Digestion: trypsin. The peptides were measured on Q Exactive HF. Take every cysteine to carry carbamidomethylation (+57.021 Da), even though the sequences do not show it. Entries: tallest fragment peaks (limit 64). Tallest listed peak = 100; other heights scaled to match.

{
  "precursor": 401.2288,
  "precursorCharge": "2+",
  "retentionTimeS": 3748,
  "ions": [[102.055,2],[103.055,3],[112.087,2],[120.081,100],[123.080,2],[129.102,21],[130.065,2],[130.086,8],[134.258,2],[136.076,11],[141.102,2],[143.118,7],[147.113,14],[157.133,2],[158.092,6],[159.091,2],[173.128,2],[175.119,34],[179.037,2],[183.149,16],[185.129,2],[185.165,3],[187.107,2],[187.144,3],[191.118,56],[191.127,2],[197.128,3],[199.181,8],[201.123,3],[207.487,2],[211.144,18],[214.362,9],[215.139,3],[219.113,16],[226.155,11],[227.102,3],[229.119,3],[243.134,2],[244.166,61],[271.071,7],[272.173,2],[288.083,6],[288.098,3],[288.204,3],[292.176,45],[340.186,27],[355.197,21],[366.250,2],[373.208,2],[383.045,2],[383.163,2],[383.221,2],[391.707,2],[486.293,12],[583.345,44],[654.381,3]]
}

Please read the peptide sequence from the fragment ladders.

The precursor ion (m/z 401.2288, charge 2+) has a neutral mass of 800.443 Da.

From a start of water plus a proton (19.018), the y ions read from the C-terminal end:
y1 147.113: +128.095 = K
y2 244.166: +97.053 = P
y3 373.208: +129.042 = E
y4 486.293: +113.085 = L/I
y5 583.345: +97.052 = P
y6 654.381: +71.036 = A
From the last y ion to the intact peptide (MH+): 147.07 = F

The peptide matched here is FAPLEPK; its mass is calculated as 800.443 Da. The masses do not tell L from I, so that choice is not read from the ladders.

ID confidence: secure, 99%
Fragment ions: 147.11 = y1, 244.17 = y2, 373.21 = y3, 486.29 = y4, 583.35 = y5, 292.18 = y5 2+, 654.38 = y6, 219.11 = b2, 129.10 = y1-H2O, 130.09 = y1-NH3, 226.16 = y2-H2O, 355.20 = y3-H2O, 191.12 = a2, 183.15 = int(PL-CO), 211.14 = int(PL), 215.14 = int(LE-CO), 227.10 = int(EP), 243.13 = int(LE), 340.19 = int(PLE), 102.06 = Imm-E, 120.08 = Imm-F